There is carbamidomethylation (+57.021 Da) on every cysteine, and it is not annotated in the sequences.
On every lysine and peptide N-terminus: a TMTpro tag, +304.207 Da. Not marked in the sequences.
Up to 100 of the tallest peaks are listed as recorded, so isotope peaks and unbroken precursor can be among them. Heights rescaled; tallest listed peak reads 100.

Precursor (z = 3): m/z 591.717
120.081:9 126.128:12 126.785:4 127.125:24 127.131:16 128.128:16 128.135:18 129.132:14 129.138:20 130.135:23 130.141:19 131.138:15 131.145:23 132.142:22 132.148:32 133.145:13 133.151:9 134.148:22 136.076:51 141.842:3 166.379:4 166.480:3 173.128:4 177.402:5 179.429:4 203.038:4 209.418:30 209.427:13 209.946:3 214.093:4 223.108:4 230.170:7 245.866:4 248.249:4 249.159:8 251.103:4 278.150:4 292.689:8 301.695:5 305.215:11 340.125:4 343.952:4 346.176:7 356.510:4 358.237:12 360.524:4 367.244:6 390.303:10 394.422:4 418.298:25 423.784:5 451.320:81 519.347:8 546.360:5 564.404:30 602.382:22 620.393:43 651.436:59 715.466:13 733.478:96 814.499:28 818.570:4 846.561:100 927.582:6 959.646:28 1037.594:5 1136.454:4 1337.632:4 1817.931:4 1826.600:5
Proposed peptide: ITTLLLYSLK
Estimated confidence: almost certain, 99%
Formula: C72[13C]14H147N13[15N]4O21 | Bonds covered: 9 of 9 | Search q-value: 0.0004 | From protein: Importin-4-like (LOC103058824, A0A9F2RE93) | Position in protein: 608-617 | Neutral mass: 1772.129 Da
Interpreted peaks: 451.32 y1; 564.40 y2; 651.44 y3; 814.50 y4; 927.58 y5; 418.30 b1; 519.35 b2; 620.39 b3; 733.48 b4; 846.56 b5; 959.65 b6; 602.38 b3-H2O; 715.47 b4-H2O; 390.30 a1; 818.57 a5; 223.11 internal-YS-CO; 251.10 internal-YS; 136.08 imm(Y); 305.22 cleaved tag; 126.13 reporter ion; 127.13 reporter ion; 127.13 reporter ion; 128.13 reporter ion; 128.14 reporter ion; 129.13 reporter ion; 129.14 reporter ion; 130.14 reporter ion; 130.14 reporter ion; 131.14 reporter ion; 131.15 reporter ion; 132.14 reporter ion; 132.15 reporter ion; 133.15 reporter ion; 133.15 reporter ion; 134.15 reporter ion

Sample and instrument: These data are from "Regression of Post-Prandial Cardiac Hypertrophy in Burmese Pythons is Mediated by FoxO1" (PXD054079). Organism(s): Python bivittatus. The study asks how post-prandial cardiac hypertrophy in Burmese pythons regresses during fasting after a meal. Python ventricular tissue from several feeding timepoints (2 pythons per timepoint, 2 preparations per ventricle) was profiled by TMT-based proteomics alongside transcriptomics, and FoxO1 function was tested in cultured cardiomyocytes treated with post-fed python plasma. Experimental condition: material: heart ventricle tissue; mixed: pooled feeding timepoints (TMT multiplex). For digestion, trypsin was used. Acquisition was done on Q Exactive HF-X. Fragment m/z values are singly charged equivalents where a charge could be assigned, and as recorded otherwise.